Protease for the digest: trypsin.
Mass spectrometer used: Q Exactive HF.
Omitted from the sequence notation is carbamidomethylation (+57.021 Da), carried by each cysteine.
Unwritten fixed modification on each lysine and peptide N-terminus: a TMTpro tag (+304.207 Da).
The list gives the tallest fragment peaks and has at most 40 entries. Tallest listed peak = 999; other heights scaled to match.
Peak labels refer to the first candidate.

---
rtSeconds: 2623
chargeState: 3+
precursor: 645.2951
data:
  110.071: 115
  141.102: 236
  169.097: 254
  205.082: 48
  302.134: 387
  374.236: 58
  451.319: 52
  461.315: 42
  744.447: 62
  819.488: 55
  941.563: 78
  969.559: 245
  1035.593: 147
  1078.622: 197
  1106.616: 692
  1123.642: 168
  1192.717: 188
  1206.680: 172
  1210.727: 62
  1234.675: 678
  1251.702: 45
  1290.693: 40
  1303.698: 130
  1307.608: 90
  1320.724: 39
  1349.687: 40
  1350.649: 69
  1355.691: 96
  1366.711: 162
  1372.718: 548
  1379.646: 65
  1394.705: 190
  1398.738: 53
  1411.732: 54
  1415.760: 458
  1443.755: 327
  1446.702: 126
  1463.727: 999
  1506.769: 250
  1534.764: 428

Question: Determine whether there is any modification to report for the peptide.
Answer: Yes, namely phosphorylation on S9.

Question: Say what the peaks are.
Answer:
110.071: H immonium
141.102: internal AP-CO
169.097: internal AP
205.082: y2+
302.134: y3+
461.315: b1+
744.447: b3+
941.563: a5+
969.559: b5+
1078.622: a6+
1106.616: b6+
1206.680: a7+
1234.675: b7+
1366.711: a8+
1394.705: b8+
1463.727: b9-H3PO4+
1534.764: b10-H3PO4+

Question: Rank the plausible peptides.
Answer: RPWPQHQCS[+79.9663]APAD, secure